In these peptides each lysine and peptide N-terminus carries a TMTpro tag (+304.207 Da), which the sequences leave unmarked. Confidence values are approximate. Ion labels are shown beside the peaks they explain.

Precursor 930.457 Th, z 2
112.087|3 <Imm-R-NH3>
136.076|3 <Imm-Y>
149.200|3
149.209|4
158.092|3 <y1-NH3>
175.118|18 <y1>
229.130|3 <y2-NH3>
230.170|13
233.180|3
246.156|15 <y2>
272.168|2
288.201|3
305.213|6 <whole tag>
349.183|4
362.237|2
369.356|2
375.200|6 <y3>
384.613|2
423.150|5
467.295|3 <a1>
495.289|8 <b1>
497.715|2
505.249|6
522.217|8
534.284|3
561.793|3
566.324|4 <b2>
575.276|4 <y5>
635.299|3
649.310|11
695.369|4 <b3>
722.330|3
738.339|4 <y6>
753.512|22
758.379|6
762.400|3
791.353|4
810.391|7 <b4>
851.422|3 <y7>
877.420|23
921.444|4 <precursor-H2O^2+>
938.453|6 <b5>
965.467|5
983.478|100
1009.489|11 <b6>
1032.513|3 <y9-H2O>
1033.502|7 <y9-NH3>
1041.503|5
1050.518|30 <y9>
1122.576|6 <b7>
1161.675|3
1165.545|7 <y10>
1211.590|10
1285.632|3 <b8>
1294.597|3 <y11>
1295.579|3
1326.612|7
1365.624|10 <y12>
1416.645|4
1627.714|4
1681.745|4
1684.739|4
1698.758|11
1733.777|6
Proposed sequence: W[+3.9949]AEDQALYAEEAR (confidence 90%)
Calculated monoisotopic mass: 1858.9022 Da
Share of listed intensity explained: 38%
Cleavages seen: 11 of 12
Organism: Mus musculus

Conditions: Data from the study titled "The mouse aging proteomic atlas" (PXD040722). Species sampled: Mus musculus. Experimental condition: strain: C57BL/6J; genotype: wild type; mixed in run: ages 6, 15, 24 and 30 months. The digest was prepared with trypsin. The instrument in this experiment was Orbitrap Fusion Lumos.